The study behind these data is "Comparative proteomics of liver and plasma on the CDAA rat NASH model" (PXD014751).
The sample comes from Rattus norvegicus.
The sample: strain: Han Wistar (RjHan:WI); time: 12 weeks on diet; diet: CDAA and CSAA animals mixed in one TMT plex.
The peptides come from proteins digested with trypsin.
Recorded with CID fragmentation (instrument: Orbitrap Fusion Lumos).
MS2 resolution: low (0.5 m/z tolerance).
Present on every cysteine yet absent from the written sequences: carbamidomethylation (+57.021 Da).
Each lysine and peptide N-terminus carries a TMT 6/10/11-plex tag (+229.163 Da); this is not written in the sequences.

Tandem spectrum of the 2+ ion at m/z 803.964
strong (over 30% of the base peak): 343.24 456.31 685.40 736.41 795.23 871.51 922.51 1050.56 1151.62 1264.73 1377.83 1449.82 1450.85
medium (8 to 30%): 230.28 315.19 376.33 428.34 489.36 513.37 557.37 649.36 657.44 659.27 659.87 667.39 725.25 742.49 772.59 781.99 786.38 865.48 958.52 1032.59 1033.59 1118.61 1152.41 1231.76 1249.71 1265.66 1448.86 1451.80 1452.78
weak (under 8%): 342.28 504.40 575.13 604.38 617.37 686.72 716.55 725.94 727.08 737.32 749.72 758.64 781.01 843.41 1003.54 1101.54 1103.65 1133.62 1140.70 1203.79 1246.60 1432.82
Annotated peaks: 376.33: y1, 489.36: y2, 649.36: y3, 736.41: y4, 865.48: y5, 922.51: y6, 1050.56: y7, 1151.62: y8, 1264.73: y9, 343.24: b1, 456.31: b2, 557.37: b3, 685.40: b4, 742.49: b5, 871.51: b6, 958.52: b7, 1118.61: b8, 1231.76: b9, 1032.59: y7-H2O, 1133.62: y8-H2O, 1246.60: y9-H2O, 667.39: b4-H2O, 1101.54: b8-NH3, 315.19: a1, 428.34: a2, 657.44: a4, 795.23: parent-H2O++, 737.32: y4 isotope, 1265.66: y9 isotope
Top candidate: LITQGESCLK (high, 99%)
Modified residues: only the fixed ones
Molecular formula: C64[13C]8H125N15[15N]2O21S
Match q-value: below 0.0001
Protein: Complement C3 (C3, P01026)
Observed mass: 1605.913 Da
Residues the ladder does not order: none